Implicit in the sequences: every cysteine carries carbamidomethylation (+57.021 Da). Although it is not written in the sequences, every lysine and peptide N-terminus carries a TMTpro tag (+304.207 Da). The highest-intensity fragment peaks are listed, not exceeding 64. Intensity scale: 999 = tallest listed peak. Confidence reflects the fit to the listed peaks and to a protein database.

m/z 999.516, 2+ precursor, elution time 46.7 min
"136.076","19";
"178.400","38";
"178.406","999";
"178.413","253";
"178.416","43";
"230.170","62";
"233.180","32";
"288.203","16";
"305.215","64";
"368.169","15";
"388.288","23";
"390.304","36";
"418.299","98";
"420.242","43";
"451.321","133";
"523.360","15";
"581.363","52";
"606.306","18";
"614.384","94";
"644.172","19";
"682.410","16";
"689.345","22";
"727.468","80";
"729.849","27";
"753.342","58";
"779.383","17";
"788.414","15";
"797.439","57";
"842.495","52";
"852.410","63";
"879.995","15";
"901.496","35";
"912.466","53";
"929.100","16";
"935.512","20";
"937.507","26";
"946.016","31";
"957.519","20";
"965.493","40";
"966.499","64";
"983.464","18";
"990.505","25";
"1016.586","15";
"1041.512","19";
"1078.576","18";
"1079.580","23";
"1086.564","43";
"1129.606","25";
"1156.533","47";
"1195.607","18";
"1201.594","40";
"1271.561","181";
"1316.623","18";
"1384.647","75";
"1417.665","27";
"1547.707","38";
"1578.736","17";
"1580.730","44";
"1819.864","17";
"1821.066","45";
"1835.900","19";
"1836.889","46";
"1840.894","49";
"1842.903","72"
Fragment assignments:
  451.32 y1
  614.38 y2
  727.47 y3
  842.50 y4
  957.52 y5
  1086.56 y6
  1201.59 y7
  1316.62 y8
  1417.67 y9
  1580.73 y10
  418.30 b1
  581.36 b2
  682.41 b3
  797.44 b4
  912.47 b5
  1041.51 b6
  1156.53 b7
  1271.56 b8
  1384.65 b9
  1547.71 b10
  390.30 a1
  990.51 p-H2O²⁺
  136.08 immonium Y
  305.22 whole tag
Sequence: LYTDDEDDIYK
Chance of being right: 99%
PTMs: only the fixed ones
Molecular formula: C77[13C]14H138N14[15N]4O31
Monoisotopic mass: 1997.0126 Da
Bonds covered: 10 of 10
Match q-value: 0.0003
Protein match: Secretogranin-2 (SCG2, P13521)
Location: 225-235
Taxon: Homo sapiens

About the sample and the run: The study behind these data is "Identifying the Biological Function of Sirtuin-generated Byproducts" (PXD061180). Material from Homo sapiens was analysed. Experimental condition: strain: HCT116; material: cell lysate; extract: soluble fraction after 48-58 °C heat gradient; multiplexed treatments: water control, O-acetyl-ADP-ribose, ADP-ribose, nicotinamide, NAD, AMP (1 mM each). Cleavage enzyme: trypsin. MS/MS on Orbitrap Fusion Lumos, fragmentation by HCD.